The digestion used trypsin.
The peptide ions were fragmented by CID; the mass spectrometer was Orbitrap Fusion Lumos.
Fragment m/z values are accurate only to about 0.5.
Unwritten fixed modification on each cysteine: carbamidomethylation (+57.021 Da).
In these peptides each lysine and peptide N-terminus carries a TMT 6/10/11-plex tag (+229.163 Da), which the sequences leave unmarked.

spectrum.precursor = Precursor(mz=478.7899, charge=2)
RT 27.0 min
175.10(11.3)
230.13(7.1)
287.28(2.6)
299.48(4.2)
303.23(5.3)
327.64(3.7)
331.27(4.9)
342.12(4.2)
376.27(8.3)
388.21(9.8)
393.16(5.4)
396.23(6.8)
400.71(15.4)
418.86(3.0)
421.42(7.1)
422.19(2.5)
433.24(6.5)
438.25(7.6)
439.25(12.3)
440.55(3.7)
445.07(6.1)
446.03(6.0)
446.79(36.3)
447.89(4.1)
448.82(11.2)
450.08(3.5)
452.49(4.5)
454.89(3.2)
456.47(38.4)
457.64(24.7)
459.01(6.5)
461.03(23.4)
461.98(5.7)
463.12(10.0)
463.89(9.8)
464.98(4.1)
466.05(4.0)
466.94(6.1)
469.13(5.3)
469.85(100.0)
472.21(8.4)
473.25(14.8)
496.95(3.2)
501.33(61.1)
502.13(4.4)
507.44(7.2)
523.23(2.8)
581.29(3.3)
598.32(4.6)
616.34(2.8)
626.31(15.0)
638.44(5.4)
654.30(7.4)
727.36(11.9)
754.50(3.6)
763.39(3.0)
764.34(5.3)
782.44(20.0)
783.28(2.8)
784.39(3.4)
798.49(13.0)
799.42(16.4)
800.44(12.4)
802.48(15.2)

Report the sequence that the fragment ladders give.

The precursor, m/z 478.7899 with charge state 2+, has neutral mass 955.565 Da.

y ladder (C-terminus first), start = water + proton (19.018):
y1 175.10: +156.08 = R
y? 456.47: +281.37 = an unassigned stretch
y? 626.31: +169.84 = a mass that would fit A + V, or G + L/I
From the final y ion to the whole peptide (MH+): 330.26 = T with the terminal +229.16

With a proton (1.007) as the starting point, the b ladder from the N-terminus reads:
b1 331.27: +330.26 = T with the terminal +229.16
b2 388.21: +56.94 = G
b3 501.33: +113.12 = L/I
b4 598.32: +96.99 = P
b6 782.44: +184.12 = a mass that would fit A + L/I, or P + S
From the final b ion to the full peptide (MH+, water subtracted): 156.12 = R

Result: TGLP[184.12 Da]R, incomplete where a mass is shown. Read L as L or I.

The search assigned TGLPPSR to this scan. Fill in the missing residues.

PS weighs 184.085, for the gap of 184.12.
The whole peptide comes to 955.565 Da, against 955.565 measured.

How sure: 85%
Fragment matches:
* 175.10 = y1
* 303.23 = a1
* 331.27 = b1
* 342.12 = y3-NH3
* 388.21 = b2
* 438.25 = y4-H2O
* 439.25 = y4-NH3
* 456.47 = y4
* 469.85 = p-H2O++
* 473.25 = a3
* 501.33 = b3
* 502.13 = b3 13C
* 598.32 = b4
* 626.31 = y6
* 754.50 = a6
* 782.44 = b6
* 783.28 = b6 13C